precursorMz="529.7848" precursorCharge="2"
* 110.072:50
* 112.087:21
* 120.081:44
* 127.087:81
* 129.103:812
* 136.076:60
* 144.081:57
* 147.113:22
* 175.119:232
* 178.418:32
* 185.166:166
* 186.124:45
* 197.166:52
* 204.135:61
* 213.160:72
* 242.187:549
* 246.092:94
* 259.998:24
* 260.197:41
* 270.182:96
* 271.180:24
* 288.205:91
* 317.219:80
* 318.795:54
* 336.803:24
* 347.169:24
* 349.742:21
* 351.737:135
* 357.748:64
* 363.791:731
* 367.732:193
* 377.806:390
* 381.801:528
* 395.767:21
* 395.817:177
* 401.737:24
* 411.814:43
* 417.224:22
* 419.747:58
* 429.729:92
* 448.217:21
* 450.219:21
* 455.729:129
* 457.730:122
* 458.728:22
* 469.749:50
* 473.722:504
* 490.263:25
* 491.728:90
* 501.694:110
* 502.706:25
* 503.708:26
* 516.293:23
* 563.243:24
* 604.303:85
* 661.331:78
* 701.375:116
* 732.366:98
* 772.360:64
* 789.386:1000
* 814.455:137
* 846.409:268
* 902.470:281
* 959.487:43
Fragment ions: y1 +R (175.119) | y4 +TVD (490.263) | y5 +N (604.303) | y6 +Q (732.366) | y7 +G (789.386) | y8 +L (902.470) | b2 +[Carbamidomethyl]-VL (270.182) | y7-NH3 (772.360) | a1 (129.103) | a2 (242.187) | immonium R-NH3 (112.087)
First choice: [Carbamidomethyl]-VLGQNTVDR
Posterior probability: 55%
Next best: VLGQNTVD[Carbamidomethyl]R (15%); something else (30%)
The fragments leave the site open.
Observed mass: 1057.555 Da

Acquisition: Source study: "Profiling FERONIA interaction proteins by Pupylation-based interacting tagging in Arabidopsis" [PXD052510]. The sample is from Arabidopsis thaliana. Protein cleavage by trypsin. These are HCD spectra acquired on Orbitrap Fusion Lumos.